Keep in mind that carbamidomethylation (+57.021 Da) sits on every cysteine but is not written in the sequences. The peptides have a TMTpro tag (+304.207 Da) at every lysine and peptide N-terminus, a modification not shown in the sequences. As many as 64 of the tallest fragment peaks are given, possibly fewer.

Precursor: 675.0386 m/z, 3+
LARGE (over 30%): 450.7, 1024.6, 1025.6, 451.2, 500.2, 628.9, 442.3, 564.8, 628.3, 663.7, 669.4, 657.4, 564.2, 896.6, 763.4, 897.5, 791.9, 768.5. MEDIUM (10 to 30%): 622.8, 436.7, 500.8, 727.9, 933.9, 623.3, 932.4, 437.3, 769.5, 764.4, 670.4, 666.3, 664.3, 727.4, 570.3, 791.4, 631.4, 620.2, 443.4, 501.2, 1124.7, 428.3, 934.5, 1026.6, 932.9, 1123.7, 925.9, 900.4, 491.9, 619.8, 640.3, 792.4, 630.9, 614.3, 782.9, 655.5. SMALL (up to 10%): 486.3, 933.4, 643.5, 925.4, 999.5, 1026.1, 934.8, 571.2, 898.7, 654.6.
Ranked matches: {"EASGNHVQQVVQPAVR": "firm"}
Chemical formula: C80[13C]7H144N26[15N]2O27; Calculated mass: 2022.0931 Da; Precursor mass error: +0.4 ppm; Share of listed intensity explained: 43%; Bond coverage: 8 of 15; Source protein: Cell division protein FtsI [Peptidoglycan synthetase] (KY5_2722c, A0A291Q7H5); Measured neutral mass: 2022.094 Da; Stretches of unproven order: E1-N5, P13-R16
Labelled peaks:
  442.3 y4
  570.3 y5
  669.4 y6
  768.5 y7
  896.6 y8
  1024.6 y9
  1123.7 y10
  630.9 y11(2+)
  763.4 b5
  900.4 b6
  450.7 b6(2+)
  999.5 b7
  500.2 b7(2+)
  628.3 b9(2+)
  727.9 b11(2+)
  791.4 b12(2+)
  564.2 b8(2+) or a3
  443.4 y4 M+1
  571.2 y5 M+1
  670.4 y6 M+1
  764.4 b5 M+1

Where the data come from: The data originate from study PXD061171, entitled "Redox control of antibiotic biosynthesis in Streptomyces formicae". Sample: Streptomyces formicae. Conditions of this sample: material: whole-cell biomass; medium: SFM agar; time: 5 days growth. Cleavage enzyme: trypsin. Instrument used: Orbitrap Eclipse. Fragmentation used: CID. Fragment m/z values are accurate only to about 0.5.